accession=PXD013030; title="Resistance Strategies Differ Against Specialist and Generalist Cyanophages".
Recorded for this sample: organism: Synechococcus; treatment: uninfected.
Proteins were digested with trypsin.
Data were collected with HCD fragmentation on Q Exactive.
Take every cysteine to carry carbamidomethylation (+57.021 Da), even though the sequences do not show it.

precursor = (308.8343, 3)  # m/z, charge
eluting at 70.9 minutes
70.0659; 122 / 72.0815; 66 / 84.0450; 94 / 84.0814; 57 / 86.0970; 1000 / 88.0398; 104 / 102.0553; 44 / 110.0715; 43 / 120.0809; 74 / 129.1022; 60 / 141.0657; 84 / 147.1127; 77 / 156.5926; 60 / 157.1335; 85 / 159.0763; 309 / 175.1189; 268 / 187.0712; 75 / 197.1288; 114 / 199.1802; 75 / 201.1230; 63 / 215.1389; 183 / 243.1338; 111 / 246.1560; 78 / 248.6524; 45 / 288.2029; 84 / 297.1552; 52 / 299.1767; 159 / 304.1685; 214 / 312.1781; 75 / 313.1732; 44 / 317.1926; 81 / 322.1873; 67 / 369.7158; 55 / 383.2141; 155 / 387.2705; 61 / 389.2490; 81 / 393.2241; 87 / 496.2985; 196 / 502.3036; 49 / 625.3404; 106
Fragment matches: 175.1189 = y1 | 312.1781 = y2 | 156.5926 = y2²⁺ | 383.2141 = y3 | 496.2985 = y4 | 248.6524 = y4²⁺ | 625.3404 = y5 | 313.1732 = y5²⁺ | 369.7158 = y6²⁺ | 187.0712 = b2 | 304.1685 = y5-H2O²⁺ | 88.0398 = a1 | 159.0763 = a2 | 215.1389 = internal LE-CO | 243.1338 = internal LE | 322.1873 = internal LAH | 84.0450 = imm(E-H2O) | 86.0970 = imm(L/I) | 102.0553 = imm(E) | 110.0715 = imm(H)
Putative peptide: DALELAHR
Match confidence: 0.99
Theoretical neutral mass: 923.4825 Da
Precursor error: -1.5 ppm
Explained intensity: 67%
Order not fixed by the main ion series: D1-A2